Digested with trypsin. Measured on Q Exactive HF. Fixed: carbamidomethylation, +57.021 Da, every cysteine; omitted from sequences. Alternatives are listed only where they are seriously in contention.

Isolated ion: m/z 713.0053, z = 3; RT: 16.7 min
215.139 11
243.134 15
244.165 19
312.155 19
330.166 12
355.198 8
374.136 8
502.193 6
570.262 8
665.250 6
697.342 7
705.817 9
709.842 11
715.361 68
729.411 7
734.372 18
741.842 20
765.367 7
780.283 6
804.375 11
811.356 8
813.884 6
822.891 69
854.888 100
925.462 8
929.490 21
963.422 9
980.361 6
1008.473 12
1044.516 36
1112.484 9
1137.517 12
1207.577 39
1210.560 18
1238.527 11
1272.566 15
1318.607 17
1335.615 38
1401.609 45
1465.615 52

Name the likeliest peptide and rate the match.
LESVPEM(ox)QYDAEKEVEPK, firm, 99%

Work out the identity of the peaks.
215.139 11 a2
243.134 15 b2
244.165 19 y2
312.155 19 b3-H2O
330.166 12 b3
355.198 8 y3-H2O
374.136 8 internal-PEM(ox)
502.193 6 internal-PEM(ox)Q
570.262 8 unassigned
665.250 6 unassigned
697.342 7 unassigned
705.817 9 unassigned
709.842 11 y12-CH4SO(2+)
715.361 68 unassigned
729.411 7 y6
734.372 18 unassigned
741.842 20 y12(2+)
765.367 7 unassigned
780.283 6 internal-PEM(ox)QYD
804.375 11 unassigned
811.356 8 unassigned
813.884 6 unassigned
822.891 69 y14-CH4SO(2+)
854.888 100 y14(2+)
925.462 8 unassigned
929.490 21 y8
963.422 9 unassigned
980.361 6 unassigned
1008.473 12 unassigned
1044.516 36 y9
1112.484 9 unassigned
1137.517 12 unassigned
1207.577 39 y10
1210.560 18 unassigned
1238.527 11 unassigned
1272.566 15 unassigned
1318.607 17 y11-NH3
1335.615 38 unassigned
1401.609 45 unassigned
1465.615 52 unassigned

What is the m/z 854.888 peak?
What appears at m/z 854.888 is y14(2+), namely the last 14 residues (PEMQYDAEKEVEPK), charge 2+.

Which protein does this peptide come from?
Long-chain-fatty-acid--CoA ligase (PPAR00522_LOCUS1212, A0A7S0UJY6, Polytomella parva), residues 452 to 469.

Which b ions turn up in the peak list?
b2 and b3.